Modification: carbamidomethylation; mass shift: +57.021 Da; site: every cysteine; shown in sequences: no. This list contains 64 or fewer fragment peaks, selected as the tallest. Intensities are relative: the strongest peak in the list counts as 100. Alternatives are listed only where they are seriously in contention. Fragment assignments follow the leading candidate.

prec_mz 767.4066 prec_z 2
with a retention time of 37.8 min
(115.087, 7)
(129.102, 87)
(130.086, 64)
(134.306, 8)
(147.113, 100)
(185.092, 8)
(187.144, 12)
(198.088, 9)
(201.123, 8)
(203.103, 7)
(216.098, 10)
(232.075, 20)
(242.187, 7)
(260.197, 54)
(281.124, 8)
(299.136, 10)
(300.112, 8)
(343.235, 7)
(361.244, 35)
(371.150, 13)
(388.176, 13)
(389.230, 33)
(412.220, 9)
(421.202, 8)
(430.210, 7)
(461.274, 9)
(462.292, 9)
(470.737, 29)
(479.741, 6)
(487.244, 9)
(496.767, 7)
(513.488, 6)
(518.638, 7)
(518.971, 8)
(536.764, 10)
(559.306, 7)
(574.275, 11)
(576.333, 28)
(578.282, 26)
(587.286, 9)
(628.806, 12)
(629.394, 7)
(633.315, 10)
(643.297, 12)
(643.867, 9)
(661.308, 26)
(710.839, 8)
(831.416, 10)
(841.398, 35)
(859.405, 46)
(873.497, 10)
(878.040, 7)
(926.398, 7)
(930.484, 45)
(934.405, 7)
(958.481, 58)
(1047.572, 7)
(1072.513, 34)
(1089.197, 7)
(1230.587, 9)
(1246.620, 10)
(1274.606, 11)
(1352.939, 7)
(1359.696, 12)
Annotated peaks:
129.102 → y(1)-H2O
130.086 → y(1)-NH3
147.113 → y(1)
185.092 → int(SP)
198.088 → int(NT-H2O)
201.123 → int(TV)
203.103 → int(TT)
216.098 → int(NT)
232.075 → b(2)
242.187 → y(2)-H2O
260.197 → y(2)
343.235 → y(3)-H2O
361.244 → y(3)
371.150 → b(3)-NH3
388.176 → b(3)
412.220 → int(PTVN)
421.202 → b(8)-H2O 2+
430.210 → b(8) 2+
462.292 → y(4)
470.737 → b(9)-H2O 2+
479.741 → b(9) 2+
487.244 → b(4)
536.764 → b(10) 2+
559.306 → y(5)-NH3
574.275 → b(5)
576.333 → y(5)
578.282 → b(11)-H2O 2+
587.286 → b(11) 2+
628.806 → b(12)-H2O 2+
633.315 → a(6)
643.297 → b(6)-H2O
661.308 → b(6)
831.416 → a(8)
841.398 → b(8)-H2O
859.405 → b(8)
873.497 → y(8)
930.484 → a(9)
958.481 → b(9)
1047.572 → y(10)
1072.513 → b(10)
1246.620 → a(12)
1274.606 → b(12)
Proposed sequence: ACRVSSPTVNTTLK (99%)
Molecular formula: C63H112N20O22S
Precursor error: +0.4 ppm
Bonds covered: 11 of 13
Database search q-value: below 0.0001
Taxon: Mus musculus
Precursor neutral mass: 1532.799 Da

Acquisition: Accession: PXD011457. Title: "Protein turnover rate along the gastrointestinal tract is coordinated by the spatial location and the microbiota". Organism: Mus musculus. Conditions of this sample: fraction: SAX fraction pH 11. Proteolytic enzyme: trypsin. Fragmentation by HCD.